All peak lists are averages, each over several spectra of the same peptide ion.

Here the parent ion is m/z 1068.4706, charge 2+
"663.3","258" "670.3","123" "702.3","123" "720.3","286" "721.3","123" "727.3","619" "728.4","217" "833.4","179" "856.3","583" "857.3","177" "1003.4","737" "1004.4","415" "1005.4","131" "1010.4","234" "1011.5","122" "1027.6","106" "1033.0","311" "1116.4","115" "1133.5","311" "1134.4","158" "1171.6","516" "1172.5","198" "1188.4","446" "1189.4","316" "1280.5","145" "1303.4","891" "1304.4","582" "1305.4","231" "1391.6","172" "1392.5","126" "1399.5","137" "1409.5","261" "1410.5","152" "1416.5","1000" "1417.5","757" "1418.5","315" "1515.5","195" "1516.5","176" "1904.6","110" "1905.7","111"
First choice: ADFTDAVIDNAFEGGYM[Oxidation]AGR - very high
Formula: C92H134N24O33S; Explained intensity: 82%; Cleavages seen: 10 of 19; Species: Escherichia coli; Order not shown by the fragments: D2-A6, N10-A11, G15-A18, G19-R20
What each peak is:
"663.3","258"(?) "670.3","123"(y6) "702.3","123"(b7-H2O) "720.3","286"(b7) "721.3","123"(b7 isotope) "727.3","619"(y7) "728.4","217"(y7 isotope) "833.4","179"(b8) "856.3","583"(y8) "857.3","177"(y8 isotope) "1003.4","737"(y9) "1004.4","415"(y9 isotope) "1005.4","131"(?) "1010.4","234"(?) "1011.5","122"(?) "1027.6","106"(?) "1033.0","311"(y19²⁺) "1116.4","115"(b11-NH3) "1133.5","311"(b11) "1134.4","158"(b11 isotope) "1171.6","516"(?) "1172.5","198"(?) "1188.4","446"(y11) "1189.4","316"(y11 isotope) "1280.5","145"(b12) "1303.4","891"(y12) "1304.4","582"(y12 isotope) "1305.4","231"(?) "1391.6","172"(b13-H2O) "1392.5","126"(?) "1399.5","137"(y13-NH3) "1409.5","261"(b13) "1410.5","152"(b13 isotope) "1416.5","1000"(y13) "1417.5","757"(y13 isotope) "1418.5","315"(?) "1515.5","195"(y14) "1516.5","176"(y14 isotope) "1904.6","110"(b18) "1905.7","111"(b18 isotope)

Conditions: The sample was sourced from Escherichia coli. Fragmentation type: CID. Expect fragment mass errors of up to 0.5 m/z.